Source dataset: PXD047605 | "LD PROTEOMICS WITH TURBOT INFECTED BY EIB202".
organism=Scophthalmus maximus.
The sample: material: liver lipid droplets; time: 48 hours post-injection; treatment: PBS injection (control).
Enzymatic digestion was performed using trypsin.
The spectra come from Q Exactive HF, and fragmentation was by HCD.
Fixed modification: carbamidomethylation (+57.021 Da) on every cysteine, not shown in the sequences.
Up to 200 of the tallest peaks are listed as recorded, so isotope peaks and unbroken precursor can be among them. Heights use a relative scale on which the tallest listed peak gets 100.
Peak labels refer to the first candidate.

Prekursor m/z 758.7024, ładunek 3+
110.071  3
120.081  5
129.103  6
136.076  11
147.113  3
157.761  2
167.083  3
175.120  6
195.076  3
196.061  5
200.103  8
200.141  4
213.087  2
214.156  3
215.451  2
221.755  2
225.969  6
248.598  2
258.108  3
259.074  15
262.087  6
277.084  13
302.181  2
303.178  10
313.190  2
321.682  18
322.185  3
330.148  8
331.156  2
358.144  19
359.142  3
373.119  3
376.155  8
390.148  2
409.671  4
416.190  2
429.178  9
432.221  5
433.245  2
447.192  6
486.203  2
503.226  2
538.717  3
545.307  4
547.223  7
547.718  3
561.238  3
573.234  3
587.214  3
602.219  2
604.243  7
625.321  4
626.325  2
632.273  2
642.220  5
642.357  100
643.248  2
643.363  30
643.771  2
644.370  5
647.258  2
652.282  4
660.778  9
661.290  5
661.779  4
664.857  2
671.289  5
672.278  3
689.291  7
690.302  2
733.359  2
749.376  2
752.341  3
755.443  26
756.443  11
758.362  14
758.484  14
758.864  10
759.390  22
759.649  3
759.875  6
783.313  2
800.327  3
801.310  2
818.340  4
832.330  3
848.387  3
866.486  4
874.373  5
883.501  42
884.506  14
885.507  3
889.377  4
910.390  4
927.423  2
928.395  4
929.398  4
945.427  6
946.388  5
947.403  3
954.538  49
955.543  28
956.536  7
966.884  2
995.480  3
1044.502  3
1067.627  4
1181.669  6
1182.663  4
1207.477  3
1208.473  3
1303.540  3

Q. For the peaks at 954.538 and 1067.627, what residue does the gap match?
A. Gap of 113.089 observed, consistent with residue mass 113.084 for leucine or isoleucine (L/I).

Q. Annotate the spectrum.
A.
175.12  y1
303.18  y2
432.22  y3
545.31  y4
642.36  y5
321.68  y5(2+)
755.44  y6
883.50  y7
954.54  y8
1067.63  y9
1181.67  y10
664.86  y11(2+)
277.08  b2
376.16  b3
447.19  b4
561.24  b5
689.29  b6
818.34  b7
946.39  b8
1207.48  b10
866.49  y7-17
433.25  y7-18(2+)
213.09  b2-64
259.07  b2-18
358.14  b3-18
429.18  b4-18
671.29  b6-18
672.28  b6-17
800.33  b7-18
801.31  b7-17
928.40  b8-18
1303.54  b11-17
200.10  internal-AQ
258.11  internal-QE
262.09  internal-M[+15.9949]N
313.19  internal-LAQ
390.15  internal-QM[+15.9949]N
503.23  internal-QM[+15.9949]NL
322.19  y5(2+)+i
643.36  y5+i
644.37  y5+2i
756.44  y6+i
884.51  y7+i
885.51  y7+2i
929.40  b8-18+i
955.54  y8+i
1182.66  y10+i
1208.47  b10+i

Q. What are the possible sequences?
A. EM[+15.9949]VANQEQM[+15.9949]NLAQLPLEQR
Confidence in the match: very strong

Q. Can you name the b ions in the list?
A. b2, b3, b4, b5, b6, b7, b8 and b10.

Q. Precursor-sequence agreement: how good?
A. By calculation the m/z is 758.6999, which means an error of +3.2 ppm.

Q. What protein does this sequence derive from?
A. vesicle-fusing ATPase (F2P81_010549, A0A6A4SY33), residues 985 to 1003; number of other genes with the same peptide: 2.